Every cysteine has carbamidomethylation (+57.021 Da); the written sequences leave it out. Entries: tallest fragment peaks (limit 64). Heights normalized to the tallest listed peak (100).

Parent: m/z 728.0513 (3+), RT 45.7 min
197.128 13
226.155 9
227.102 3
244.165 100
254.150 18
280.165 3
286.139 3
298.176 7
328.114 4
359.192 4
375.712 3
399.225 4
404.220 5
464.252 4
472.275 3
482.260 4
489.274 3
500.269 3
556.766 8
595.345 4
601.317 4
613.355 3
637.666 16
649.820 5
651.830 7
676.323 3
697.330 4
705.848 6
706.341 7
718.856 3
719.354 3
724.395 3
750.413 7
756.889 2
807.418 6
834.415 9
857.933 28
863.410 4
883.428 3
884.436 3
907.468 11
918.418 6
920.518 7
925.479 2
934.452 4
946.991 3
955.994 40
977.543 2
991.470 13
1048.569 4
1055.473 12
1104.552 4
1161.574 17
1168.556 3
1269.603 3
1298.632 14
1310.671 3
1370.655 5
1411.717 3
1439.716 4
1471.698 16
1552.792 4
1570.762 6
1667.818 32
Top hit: ASLPVTTTLHGLGAFDELDPK
Probability: 99%
Mods: none | Chemical formula: C98H156N24O32 | Precursor mass error: +0.1 ppm | Bonds covered: 15 of 20 | Stretches of unproven order: A1-L3, F15-D16, P20-K21
Matched peaks:
| m/z | ion |
|---|---|
| 244.165 | y2 |
| 955.994 | y18^2+ |
| 857.933 | y16^2+ |
| 254.150 | b3-18 |
| 1161.574 | y11 |
| 637.666 | y18^3+ |
| 1298.632 | y12 |
| 991.470 | y9 |
| 197.128 | int. PV |
| 907.468 | y17^2+ |
| 226.155 | y2-18 |
| 298.176 | int. SLP |
| 649.820 | y12^2+ |
| 934.452 | y8 |
| 863.410 | y7 |
| 399.225 | int. PVTT |
| 1104.552 | y10 |
| 359.192 | y3 |
| 601.317 | y5 |
| 613.355 | int. PVTTTL |
| 946.991 | y18-18^2+ |
| 1411.717 | y13 |
| 500.269 | int. PVTTT |
| 472.275 | y4 |
| 280.165 | int. SLP-18 |
| 756.889 | y14^2+ |

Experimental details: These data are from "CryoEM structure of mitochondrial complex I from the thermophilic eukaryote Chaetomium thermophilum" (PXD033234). Sample origin: Thermochaetoides thermophila. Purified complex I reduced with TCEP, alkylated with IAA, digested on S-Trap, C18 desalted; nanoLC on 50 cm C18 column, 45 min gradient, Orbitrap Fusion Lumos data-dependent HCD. The sample: material: purified mitochondrial complex I. The proteins were cleaved with trypsin. Instrument and fragmentation method: Orbitrap Fusion Lumos, HCD.